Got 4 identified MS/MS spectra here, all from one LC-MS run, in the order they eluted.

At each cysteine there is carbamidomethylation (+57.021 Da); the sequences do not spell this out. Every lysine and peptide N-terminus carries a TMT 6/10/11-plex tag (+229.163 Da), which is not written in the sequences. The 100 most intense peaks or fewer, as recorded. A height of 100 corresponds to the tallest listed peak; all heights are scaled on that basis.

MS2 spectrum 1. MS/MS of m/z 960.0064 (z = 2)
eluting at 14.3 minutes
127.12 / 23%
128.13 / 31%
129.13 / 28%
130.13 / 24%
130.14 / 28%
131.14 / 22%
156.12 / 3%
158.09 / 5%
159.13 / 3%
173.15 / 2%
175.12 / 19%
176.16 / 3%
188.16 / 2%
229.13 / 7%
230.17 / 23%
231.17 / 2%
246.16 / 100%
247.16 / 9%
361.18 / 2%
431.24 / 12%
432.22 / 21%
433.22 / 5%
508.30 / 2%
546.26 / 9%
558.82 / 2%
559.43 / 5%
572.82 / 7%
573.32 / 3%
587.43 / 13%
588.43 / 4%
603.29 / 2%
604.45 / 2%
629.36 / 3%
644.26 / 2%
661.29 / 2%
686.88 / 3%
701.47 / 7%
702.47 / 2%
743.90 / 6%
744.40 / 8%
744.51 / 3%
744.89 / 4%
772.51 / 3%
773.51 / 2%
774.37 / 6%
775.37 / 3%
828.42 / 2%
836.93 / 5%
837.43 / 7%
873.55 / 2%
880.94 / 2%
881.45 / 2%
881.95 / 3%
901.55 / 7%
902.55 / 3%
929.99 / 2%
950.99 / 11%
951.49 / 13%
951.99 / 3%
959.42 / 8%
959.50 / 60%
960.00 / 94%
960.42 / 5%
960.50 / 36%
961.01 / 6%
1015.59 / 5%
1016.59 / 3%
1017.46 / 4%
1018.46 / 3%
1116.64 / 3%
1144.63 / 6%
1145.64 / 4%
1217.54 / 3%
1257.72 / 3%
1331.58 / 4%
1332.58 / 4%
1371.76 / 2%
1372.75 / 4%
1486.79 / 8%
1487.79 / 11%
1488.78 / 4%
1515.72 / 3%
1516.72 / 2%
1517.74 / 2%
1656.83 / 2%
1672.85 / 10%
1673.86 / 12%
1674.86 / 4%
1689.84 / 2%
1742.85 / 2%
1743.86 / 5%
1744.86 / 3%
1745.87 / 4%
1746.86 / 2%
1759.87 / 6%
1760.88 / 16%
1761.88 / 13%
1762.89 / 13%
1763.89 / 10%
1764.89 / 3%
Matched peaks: [(127.12, "reporter"), (128.13, "reporter"), (129.13, "reporter"), (130.13, "reporter"), (130.14, "reporter"), (131.14, "reporter"), (158.09, "y1-NH3"), (175.12, "y1"), (229.13, "y2-NH3"), (230.17, "whole tag"), (231.17, "whole tag M+1"), (246.16, "y2"), (247.16, "y2 M+1"), (361.18, "y3"), (432.22, "y4"), (433.22, "y4 M+1"), (559.43, "a1"), (572.82, "b6²⁺"), (573.32, "b6²⁺ M+1"), (587.43, "b1"), (588.43, "b1 M+1"), (629.36, "b7²⁺"), (644.26, "y6-NH3"), (661.29, "y6"), (701.47, "b2"), (702.47, "b2 M+1"), (743.90, "b9²⁺"), (744.40, "b9²⁺ M+1"), (744.51, "a3"), (744.89, "b9²⁺ M+2"), (772.51, "b3"), (773.51, "b3 M+1"), (774.37, "y7"), (775.37, "y7 M+1"), (828.42, "b11-NH3²⁺"), (836.93, "b11²⁺"), (837.43, "b11²⁺ M+1"), (873.55, "a4"), (901.55, "b4"), (902.55, "b4 M+1"), (950.99, "p-NH3²⁺"), (951.49, "p-NH3²⁺ M+1"), (951.99, "p-NH3²⁺ M+2"), (959.50, "p²⁺"), (960.00, "p²⁺ M+1"), (960.50, "p²⁺ M+2"), (961.01, "p²⁺ M+3"), (1015.59, "b5"), (1016.59, "b5 M+1"), (1017.46, "y9"), (1018.46, "y9 M+1"), (1116.64, "a6"), (1144.63, "b6"), (1145.64, "b6 M+1"), (1217.54, "y11"), (1257.72, "b7"), (1331.58, "y12"), (1332.58, "y12 M+1"), (1371.76, "b8"), (1486.79, "b9"), (1487.79, "b9 M+1"), (1488.78, "b9 M+2"), (1672.85, "b11"), (1673.86, "b11 M+1"), (1674.86, "b11 M+2")]
Top candidate: KNAENELNDAN(deam)AR with an M+1 precursor
ID confidence: 0.90

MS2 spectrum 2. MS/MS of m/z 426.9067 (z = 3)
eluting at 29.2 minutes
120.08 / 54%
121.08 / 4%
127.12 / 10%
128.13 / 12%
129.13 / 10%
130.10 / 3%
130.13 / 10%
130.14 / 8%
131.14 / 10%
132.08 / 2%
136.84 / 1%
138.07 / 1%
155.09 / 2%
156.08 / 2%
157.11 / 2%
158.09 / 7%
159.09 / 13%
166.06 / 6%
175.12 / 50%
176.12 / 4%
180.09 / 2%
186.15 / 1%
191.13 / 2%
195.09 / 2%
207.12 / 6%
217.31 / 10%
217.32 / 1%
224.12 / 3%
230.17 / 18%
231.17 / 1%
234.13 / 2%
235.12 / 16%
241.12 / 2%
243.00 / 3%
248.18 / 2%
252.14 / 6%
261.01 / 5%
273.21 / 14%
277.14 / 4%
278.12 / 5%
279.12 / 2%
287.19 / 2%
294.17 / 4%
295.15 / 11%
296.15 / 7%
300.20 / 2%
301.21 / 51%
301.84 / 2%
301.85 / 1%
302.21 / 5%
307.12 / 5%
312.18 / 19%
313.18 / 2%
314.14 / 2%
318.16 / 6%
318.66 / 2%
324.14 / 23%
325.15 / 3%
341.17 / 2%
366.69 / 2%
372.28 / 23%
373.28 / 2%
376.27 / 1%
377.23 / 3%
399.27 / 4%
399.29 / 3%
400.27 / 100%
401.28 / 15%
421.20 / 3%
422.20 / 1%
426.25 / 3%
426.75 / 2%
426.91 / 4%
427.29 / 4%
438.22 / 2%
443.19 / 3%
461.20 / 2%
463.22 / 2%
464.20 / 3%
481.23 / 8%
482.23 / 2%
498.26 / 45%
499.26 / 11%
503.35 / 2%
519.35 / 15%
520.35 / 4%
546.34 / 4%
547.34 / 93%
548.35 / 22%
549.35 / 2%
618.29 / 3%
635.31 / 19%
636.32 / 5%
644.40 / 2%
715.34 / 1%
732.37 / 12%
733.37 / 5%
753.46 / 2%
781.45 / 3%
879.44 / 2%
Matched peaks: [(120.08, "F immonium"), (121.08, "F immonium M+1"), (127.12, "reporter"), (128.13, "reporter"), (129.13, "reporter"), (130.13, "reporter"), (130.14, "reporter"), (131.14, "reporter"), (157.11, "y1-H2O"), (158.09, "y1-NH3"), (159.09, "W immonium"), (175.12, "y1"), (176.12, "y1 M+1"), (207.12, "int. PH-CO"), (230.17, "whole tag"), (231.17, "whole tag M+1"), (235.12, "int. PH"), (241.12, "y3-NH3²⁺"), (273.21, "a1"), (294.17, "y2-H2O"), (295.15, "y2-NH3"), (296.15, "int. HW-CO"), (301.21, "b1"), (302.21, "b1 M+1"), (312.18, "y2"), (313.18, "y2 M+1"), (318.16, "y4²⁺"), (318.66, "y4²⁺ M+1"), (324.14, "int. HW"), (325.15, "int. HW M+1"), (366.69, "y5²⁺"), (372.28, "a2"), (373.28, "a2 M+1"), (400.27, "b2"), (401.28, "b2 M+1"), (421.20, "int. PHW"), (422.20, "int. PHW M+1"), (426.91, "p³⁺"), (461.20, "int. HWH"), (481.23, "y3-NH3"), (482.23, "y3-NH3 M+1"), (498.26, "y3"), (499.26, "y3 M+1"), (519.35, "a3"), (520.35, "a3 M+1"), (547.34, "b3"), (548.35, "b3 M+1"), (549.35, "b3 M+2"), (618.29, "y4-NH3"), (635.31, "y4"), (636.32, "y4 M+1"), (644.40, "b4"), (715.34, "y5-NH3"), (732.37, "y5"), (733.37, "y5 M+1"), (753.46, "a5"), (781.45, "b5"), (879.44, "y6")]
Top candidate: AVFPHWHR
ID confidence: 0.99

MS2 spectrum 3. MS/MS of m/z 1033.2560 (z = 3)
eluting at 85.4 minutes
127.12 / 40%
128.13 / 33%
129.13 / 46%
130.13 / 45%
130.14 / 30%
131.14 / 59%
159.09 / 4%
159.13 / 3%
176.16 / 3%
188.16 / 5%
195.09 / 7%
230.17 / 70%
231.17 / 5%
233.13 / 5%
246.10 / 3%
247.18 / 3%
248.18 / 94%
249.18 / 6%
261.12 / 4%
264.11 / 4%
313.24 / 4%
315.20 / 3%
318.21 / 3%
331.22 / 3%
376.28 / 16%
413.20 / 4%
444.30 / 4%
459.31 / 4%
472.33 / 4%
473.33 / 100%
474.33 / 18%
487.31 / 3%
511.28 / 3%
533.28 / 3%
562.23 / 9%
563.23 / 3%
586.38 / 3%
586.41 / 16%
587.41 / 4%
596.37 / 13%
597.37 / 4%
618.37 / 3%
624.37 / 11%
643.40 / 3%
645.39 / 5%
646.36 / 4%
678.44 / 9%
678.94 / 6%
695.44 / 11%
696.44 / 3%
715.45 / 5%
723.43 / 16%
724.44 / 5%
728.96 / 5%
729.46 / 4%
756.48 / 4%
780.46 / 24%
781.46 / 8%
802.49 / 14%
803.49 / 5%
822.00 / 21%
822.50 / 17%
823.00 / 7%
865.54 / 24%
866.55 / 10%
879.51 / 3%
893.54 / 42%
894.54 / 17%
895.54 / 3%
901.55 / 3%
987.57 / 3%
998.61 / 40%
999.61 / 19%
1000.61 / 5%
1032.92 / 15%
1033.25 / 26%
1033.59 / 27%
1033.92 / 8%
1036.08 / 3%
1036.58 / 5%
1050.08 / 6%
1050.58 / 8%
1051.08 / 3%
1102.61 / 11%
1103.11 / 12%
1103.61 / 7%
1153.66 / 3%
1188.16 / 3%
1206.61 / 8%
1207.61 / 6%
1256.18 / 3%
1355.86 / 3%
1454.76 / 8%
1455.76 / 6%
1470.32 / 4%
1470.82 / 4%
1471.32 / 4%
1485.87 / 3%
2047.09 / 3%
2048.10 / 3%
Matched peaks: [(127.12, "reporter"), (128.13, "reporter"), (129.13, "reporter"), (130.13, "reporter"), (130.14, "reporter"), (131.14, "reporter"), (159.09, "W immonium"), (230.17, "whole tag"), (231.17, "whole tag M+1"), (233.13, "int. PY-CO"), (261.12, "int. PY"), (376.28, "y1"), (413.20, "int. PVSE"), (459.31, "int. TK"), (473.33, "y2"), (474.33, "y2 M+1"), (511.28, "b3"), (562.23, "int. PYWD"), (563.23, "int. PYWD M+1"), (586.41, "y3"), (587.41, "y3 M+1"), (596.37, "a4"), (597.37, "a4 M+1"), (624.37, "b4"), (645.39, "int. WTK"), (678.44, "y8²⁺"), (678.94, "y8²⁺ M+1"), (695.44, "a5"), (696.44, "a5 M+1"), (715.45, "y4"), (723.43, "b5"), (724.44, "b5 M+1"), (728.96, "y9²⁺"), (729.46, "y9²⁺ M+1"), (780.46, "b6"), (781.46, "b6 M+1"), (802.49, "y5"), (803.49, "y5 M+1"), (822.00, "y10²⁺"), (822.50, "y10²⁺ M+1"), (823.00, "y10²⁺ M+2"), (865.54, "a7"), (866.55, "a7 M+1"), (879.51, "y11²⁺"), (893.54, "b7"), (894.54, "b7 M+1"), (895.54, "b7 M+2"), (901.55, "y6"), (998.61, "y7"), (999.61, "y7 M+1"), (1000.61, "y7 M+2"), (1032.92, "p³⁺"), (1033.25, "p³⁺ M+1"), (1033.59, "p³⁺ M+2"), (1033.92, "p³⁺ M+3"), (1050.08, "b14²⁺"), (1050.58, "b14²⁺ M+1"), (1051.08, "b14²⁺ M+2"), (1102.61, "y14²⁺"), (1103.11, "y14²⁺ M+1"), (1103.61, "y14²⁺ M+2"), (1153.66, "b9"), (1256.18, "b18²⁺"), (1355.86, "y8"), (1454.76, "b11"), (1455.76, "b11 M+1")]
Top candidate: HGSLVGIPYWDWTKPVSELPK with an M+1 precursor
ID confidence: 0.99

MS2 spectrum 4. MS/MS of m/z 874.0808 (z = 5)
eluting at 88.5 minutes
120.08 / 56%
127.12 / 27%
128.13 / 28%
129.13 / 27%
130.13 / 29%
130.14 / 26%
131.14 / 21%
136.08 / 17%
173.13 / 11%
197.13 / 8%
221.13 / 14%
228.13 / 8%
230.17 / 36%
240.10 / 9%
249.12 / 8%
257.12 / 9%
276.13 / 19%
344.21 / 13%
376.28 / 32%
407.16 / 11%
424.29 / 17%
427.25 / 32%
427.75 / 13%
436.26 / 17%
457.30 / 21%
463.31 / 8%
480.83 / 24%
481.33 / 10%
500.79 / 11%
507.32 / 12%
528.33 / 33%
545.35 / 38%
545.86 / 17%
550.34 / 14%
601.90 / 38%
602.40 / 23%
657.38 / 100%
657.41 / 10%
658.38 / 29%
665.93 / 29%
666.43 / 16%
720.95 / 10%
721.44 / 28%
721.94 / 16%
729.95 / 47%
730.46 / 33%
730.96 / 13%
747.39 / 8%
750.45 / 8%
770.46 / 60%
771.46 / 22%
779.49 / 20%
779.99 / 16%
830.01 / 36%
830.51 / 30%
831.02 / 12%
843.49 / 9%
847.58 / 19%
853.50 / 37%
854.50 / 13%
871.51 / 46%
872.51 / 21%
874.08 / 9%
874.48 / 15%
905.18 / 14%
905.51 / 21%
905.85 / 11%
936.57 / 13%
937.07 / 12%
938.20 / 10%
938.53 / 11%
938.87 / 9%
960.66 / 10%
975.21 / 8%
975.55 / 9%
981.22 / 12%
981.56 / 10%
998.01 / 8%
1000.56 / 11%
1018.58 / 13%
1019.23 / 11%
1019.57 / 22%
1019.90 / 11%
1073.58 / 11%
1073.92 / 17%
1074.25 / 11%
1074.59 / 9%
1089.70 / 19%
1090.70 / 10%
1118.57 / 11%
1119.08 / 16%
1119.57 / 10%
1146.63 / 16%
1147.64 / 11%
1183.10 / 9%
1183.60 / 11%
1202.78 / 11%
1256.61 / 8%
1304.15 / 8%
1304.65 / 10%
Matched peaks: [(120.08, "F immonium"), (127.12, "reporter"), (128.13, "reporter"), (129.13, "reporter"), (130.13, "reporter"), (130.14, "reporter"), (131.14, "reporter"), (136.08, "Y immonium"), (221.13, "int. TF-CO"), (228.13, "int. QV"), (230.17, "whole tag"), (249.12, "int. TF"), (257.12, "int. QQ"), (276.13, "int. FQ"), (344.21, "b1"), (376.28, "y1"), (407.16, "int. QYD"), (424.29, "y3²⁺"), (427.25, "int. LAEI"), (457.30, "b2"), (480.83, "y4²⁺"), (481.33, "y4²⁺ M+1"), (528.33, "b3"), (545.35, "y5²⁺"), (545.86, "y5²⁺ M+1"), (601.90, "y6²⁺"), (602.40, "y6²⁺ M+1"), (657.38, "b4"), (657.41, "y7-NH3²⁺"), (658.38, "b4 M+1"), (665.93, "y7²⁺"), (666.43, "y7²⁺ M+1"), (720.95, "y8-H2O²⁺"), (721.44, "y8-NH3²⁺"), (721.94, "y8-NH3²⁺ M+1"), (729.95, "y8²⁺"), (730.46, "y8²⁺ M+1"), (730.96, "y8²⁺ M+2"), (770.46, "b5"), (771.46, "b5 M+1"), (779.49, "y9²⁺"), (779.99, "y9²⁺ M+1"), (830.01, "y10²⁺"), (830.51, "y10²⁺ M+1"), (831.02, "y10²⁺ M+2"), (847.58, "y3"), (853.50, "b6-H2O"), (854.50, "b6-H2O M+1"), (871.51, "b6"), (872.51, "b6 M+1"), (905.18, "y20³⁺"), (905.51, "y20³⁺ M+1"), (905.85, "y20³⁺ M+2"), (936.57, "y13²⁺"), (937.07, "y13²⁺ M+1"), (938.20, "y21³⁺"), (938.53, "y21³⁺ M+1"), (938.87, "y21³⁺ M+2"), (960.66, "y4"), (1000.56, "b7-H2O"), (1018.58, "b7"), (1019.23, "y23³⁺"), (1019.57, "y23³⁺ M+1"), (1019.90, "y23³⁺ M+2"), (1073.58, "y24³⁺"), (1073.92, "y24³⁺ M+1"), (1074.25, "y24³⁺ M+2"), (1074.59, "y24³⁺ M+3"), (1089.70, "y5"), (1090.70, "y5 M+1"), (1118.57, "b17²⁺"), (1119.08, "b17²⁺ M+1"), (1119.57, "b17²⁺ M+2"), (1146.63, "b8"), (1147.64, "b8 M+1"), (1183.10, "b18²⁺"), (1183.60, "b18²⁺ M+1"), (1202.78, "y6"), (1304.15, "b21²⁺"), (1304.65, "b21²⁺ M+1")]
Top candidate: NLAEITFQYDQVADRLEEQGGVTVQQIEINKK with an M+2 precursor
ID confidence: 0.99

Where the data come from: The specimen is from Haliotis discus hannai. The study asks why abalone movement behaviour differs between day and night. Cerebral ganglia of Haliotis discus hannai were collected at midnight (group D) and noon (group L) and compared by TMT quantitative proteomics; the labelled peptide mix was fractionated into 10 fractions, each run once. Digest: trypsin. Setup: LTQ FT, HCD.